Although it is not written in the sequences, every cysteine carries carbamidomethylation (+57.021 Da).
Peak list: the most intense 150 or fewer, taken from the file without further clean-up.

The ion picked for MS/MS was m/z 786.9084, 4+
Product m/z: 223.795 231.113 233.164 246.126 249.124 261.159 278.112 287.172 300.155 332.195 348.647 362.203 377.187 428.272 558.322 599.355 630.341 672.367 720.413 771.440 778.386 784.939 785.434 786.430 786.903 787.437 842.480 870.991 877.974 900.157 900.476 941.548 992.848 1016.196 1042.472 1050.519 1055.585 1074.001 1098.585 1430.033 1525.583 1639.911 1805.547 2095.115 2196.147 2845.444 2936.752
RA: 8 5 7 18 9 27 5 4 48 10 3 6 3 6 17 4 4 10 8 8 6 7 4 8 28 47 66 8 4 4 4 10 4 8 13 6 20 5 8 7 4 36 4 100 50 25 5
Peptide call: VAEFDTTGKTPEQTAEEIIATVQKERPR - 90%
Modified residues: none
Explained intensity: 49%
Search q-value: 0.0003
Organism: Nitrososphaera viennensis
Peak labels: 428.272 is y3, 599.355 is y10++, 720.413 is y12++, 784.939 is y13++, 1639.911 is y14, 870.991 is y15++, 2095.115 is y18, 2196.147 is y19, 1098.585 is y19++, 2845.444 is y25, 300.155 is b3, 1050.519 is b10, 786.903 is prec++++, 287.172 is internal TGK, 785.434 is y13++ isotope

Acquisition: Sample species: Nitrososphaera viennensis EN76. Recorded for this sample: strain: EN76; material: cells; treatment: copper limitation (TETA chelator); time: 13 days; extract: TRIzol protein extract. Cleaved with trypsin. The mass spectrometer used for acquisition was Q Exactive Plus. These are deconvoluted peaks, so an ion of higher charge, the precursor included, can appear at its 1+ m/z.